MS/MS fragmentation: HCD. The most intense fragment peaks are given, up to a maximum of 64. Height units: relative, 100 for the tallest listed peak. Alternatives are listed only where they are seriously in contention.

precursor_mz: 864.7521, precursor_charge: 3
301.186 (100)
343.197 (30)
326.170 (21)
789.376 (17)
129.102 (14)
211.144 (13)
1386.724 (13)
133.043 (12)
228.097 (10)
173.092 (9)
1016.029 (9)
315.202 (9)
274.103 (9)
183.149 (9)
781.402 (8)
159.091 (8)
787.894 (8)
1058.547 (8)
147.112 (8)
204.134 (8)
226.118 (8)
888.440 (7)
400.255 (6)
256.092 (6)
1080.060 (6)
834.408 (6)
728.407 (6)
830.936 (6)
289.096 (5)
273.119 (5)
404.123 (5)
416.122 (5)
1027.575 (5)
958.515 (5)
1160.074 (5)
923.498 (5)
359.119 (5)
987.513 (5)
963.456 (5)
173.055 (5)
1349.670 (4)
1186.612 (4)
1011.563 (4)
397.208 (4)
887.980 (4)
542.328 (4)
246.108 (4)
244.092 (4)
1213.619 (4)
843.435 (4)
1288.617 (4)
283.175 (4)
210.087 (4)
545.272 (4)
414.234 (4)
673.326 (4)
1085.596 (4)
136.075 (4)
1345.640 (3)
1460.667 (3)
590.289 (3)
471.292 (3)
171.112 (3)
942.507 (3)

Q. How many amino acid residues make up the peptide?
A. The peptide is 25 residues long.

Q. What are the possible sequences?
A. {"DGTC(+57.02)QDAAIVGYKDSPSVWAAVPGK": "99%"}

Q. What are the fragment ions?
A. y1-H2O = 129.10, imm. C(cam) = 133.04, imm. Y = 136.08, y1 = 147.11, imm. W = 159.09, internal-AV = 171.11, b2 = 173.06, y2 = 204.13, internal-QD = 244.09, a3 = 246.11, b3-H2O = 256.09, b3 = 274.10, y3-H2O = 283.18, internal-C(+57.02)Q = 289.10, y3 = 301.19, y4 = 400.26, internal-C(+57.02)QD = 404.12, b4-H2O = 416.12, y5 = 471.29, y6 = 542.33, y7 = 728.41, y15^2 = 781.40, y16^2 = 830.94, y19^2 = 958.52, y10 = 1011.56, y20^2 = 1016.03, y21^2 = 1080.06, y22^2 = 1160.07, y12 = 1213.62